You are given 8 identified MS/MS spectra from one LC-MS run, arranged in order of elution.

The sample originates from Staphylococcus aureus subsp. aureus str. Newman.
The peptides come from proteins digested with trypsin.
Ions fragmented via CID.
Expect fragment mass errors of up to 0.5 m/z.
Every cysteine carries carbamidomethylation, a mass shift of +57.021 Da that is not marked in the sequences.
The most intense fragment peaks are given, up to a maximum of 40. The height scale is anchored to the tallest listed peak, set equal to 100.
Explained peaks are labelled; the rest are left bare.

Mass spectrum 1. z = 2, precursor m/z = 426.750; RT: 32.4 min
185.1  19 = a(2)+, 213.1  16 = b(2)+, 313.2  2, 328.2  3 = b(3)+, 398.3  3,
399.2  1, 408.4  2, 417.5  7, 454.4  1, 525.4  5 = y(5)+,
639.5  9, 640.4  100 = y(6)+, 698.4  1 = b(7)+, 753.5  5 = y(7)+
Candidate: VIDAAVEK(+8.01)
Confidence: very strong
Modifications: a heavy SILAC label on K8
Elemental formula: C31[13C]6H65N7[15N]2O13
Backbone bonds with an ion: 4 of 7

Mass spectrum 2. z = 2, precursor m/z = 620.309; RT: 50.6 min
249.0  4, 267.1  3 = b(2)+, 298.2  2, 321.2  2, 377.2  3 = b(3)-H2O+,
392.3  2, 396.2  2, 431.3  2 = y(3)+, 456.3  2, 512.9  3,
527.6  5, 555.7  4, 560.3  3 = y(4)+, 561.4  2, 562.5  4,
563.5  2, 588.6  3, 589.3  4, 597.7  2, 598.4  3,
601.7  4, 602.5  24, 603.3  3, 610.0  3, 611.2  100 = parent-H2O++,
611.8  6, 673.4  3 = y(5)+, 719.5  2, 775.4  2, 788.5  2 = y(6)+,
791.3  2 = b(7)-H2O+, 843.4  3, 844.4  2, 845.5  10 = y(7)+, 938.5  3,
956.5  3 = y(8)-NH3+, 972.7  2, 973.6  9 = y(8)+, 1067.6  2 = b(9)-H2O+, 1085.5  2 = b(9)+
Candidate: EHQGDLEYLK(+8.01)
Confidence: very strong
Modifications: a heavy SILAC label on K10
Elemental formula: C48[13C]6H82N12[15N]2O19
Backbone bonds with an ion: 7 of 9

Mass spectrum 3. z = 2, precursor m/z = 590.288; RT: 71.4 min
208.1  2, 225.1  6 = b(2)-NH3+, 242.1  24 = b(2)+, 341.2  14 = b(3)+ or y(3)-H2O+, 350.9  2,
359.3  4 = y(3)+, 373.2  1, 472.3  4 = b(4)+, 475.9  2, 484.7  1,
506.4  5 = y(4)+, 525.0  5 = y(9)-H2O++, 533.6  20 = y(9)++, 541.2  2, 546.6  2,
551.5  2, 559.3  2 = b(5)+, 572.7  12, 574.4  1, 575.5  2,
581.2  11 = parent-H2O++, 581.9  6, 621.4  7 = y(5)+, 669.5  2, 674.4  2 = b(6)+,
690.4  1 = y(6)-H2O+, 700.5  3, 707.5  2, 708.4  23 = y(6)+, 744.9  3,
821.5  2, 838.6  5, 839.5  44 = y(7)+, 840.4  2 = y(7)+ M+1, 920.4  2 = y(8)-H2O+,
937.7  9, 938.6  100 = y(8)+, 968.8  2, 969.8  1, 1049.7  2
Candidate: IQVMSDFSSR(+10.01)
Confidence: very strong
Modifications: a heavy SILAC label on R10
Elemental formula: C43[13C]6H80N10[15N]4O17S
Backbone bonds with an ion: 7 of 9

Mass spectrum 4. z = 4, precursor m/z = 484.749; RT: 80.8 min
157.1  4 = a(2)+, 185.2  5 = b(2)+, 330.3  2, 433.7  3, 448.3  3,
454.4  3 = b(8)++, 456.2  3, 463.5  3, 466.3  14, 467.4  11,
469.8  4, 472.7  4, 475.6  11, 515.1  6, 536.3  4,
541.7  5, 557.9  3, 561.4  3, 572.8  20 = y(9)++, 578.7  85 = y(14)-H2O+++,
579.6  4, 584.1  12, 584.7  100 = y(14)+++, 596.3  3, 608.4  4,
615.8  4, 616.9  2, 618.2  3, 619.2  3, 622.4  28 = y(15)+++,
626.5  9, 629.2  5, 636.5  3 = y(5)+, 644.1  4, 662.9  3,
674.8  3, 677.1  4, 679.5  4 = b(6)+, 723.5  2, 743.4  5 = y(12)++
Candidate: AIEHLDIDYTEVDMK(+8.01)K(+8.01)
Confidence: very strong
Modifications: a heavy SILAC label on K15 and a heavy SILAC label on K16
Elemental formula: C72[13C]12H134N16[15N]4O29S
Backbone bonds with an ion: 7 of 15

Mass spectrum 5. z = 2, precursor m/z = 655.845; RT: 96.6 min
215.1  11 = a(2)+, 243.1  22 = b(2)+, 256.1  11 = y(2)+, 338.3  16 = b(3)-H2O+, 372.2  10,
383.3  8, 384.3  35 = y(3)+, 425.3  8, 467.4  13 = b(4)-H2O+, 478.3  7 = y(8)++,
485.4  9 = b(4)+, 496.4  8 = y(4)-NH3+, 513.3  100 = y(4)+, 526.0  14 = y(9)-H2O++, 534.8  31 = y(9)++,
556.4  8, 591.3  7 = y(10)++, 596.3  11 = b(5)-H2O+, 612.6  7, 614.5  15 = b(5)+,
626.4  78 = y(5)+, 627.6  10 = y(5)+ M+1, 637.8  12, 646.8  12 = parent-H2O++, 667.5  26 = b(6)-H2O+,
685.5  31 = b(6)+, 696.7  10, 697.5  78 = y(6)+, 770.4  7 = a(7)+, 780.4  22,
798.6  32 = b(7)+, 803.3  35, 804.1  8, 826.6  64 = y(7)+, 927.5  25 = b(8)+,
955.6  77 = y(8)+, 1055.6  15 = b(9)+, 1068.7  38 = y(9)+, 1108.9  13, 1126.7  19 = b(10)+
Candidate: EIIEEALEQAR(+10.01)
Confidence: very strong
Modifications: a heavy SILAC label on R11
Elemental formula: C49[13C]6H93N11[15N]4O21
Backbone bonds with an ion: 10 of 10

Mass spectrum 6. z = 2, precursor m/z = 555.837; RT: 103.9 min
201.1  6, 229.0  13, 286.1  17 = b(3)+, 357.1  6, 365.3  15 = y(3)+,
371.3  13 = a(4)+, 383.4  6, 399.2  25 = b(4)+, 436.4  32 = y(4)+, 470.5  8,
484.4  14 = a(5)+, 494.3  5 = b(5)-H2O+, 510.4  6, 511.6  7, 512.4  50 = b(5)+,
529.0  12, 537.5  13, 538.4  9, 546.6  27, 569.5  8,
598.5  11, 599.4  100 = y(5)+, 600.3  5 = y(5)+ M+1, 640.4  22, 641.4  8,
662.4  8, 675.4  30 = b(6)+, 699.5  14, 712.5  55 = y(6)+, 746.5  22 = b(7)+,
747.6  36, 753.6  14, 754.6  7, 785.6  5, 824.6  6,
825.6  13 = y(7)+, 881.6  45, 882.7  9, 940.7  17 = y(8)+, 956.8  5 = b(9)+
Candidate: GLDLIYAPIK(+8.01)
Confidence: very strong
Modifications: a heavy SILAC label on K10
Elemental formula: C47[13C]6H87N9[15N]2O14
Backbone bonds with an ion: 7 of 9

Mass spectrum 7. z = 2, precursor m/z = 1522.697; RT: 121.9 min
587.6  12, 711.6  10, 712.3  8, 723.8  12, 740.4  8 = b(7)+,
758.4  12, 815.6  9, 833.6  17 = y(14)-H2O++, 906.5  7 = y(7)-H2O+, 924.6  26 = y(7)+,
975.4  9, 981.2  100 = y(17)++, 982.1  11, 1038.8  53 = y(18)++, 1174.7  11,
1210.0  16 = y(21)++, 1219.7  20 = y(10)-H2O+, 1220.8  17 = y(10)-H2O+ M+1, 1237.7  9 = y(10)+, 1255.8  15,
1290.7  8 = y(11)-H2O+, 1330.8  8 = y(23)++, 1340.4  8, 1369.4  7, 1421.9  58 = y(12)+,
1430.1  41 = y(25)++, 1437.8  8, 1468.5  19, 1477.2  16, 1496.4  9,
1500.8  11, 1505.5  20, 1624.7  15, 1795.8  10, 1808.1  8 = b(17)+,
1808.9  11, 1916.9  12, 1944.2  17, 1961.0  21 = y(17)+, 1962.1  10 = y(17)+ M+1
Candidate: GEPTLELNDDGGYFDLAPTDLGENCR(+10.01)R(+10.01)
Confidence: strong
Modifications: a heavy SILAC label on R26 and a heavy SILAC label on R27
Elemental formula: C115[13C]12H194N28[15N]8O48S
Backbone bonds with an ion: 9 of 26

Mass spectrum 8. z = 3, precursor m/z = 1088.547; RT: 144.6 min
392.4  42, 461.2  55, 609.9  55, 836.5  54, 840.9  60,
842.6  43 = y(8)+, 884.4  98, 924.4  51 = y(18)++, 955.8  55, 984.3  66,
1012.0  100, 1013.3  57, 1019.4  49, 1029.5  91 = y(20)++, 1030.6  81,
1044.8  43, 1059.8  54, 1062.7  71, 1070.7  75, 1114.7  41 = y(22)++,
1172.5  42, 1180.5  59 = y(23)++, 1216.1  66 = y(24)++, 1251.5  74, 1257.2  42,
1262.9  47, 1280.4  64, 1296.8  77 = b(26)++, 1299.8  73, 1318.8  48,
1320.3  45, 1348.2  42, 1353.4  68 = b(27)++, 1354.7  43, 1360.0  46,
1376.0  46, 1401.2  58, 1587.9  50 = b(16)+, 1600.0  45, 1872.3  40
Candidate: VQTGDSVFAMGNPLGLQFANSVTSGIISASER(+10.01)
Confidence: strong
Modifications: a heavy SILAC label on R32
Elemental formula: C134[13C]6H225N35[15N]4O48S
Backbone bonds with an ion: 9 of 31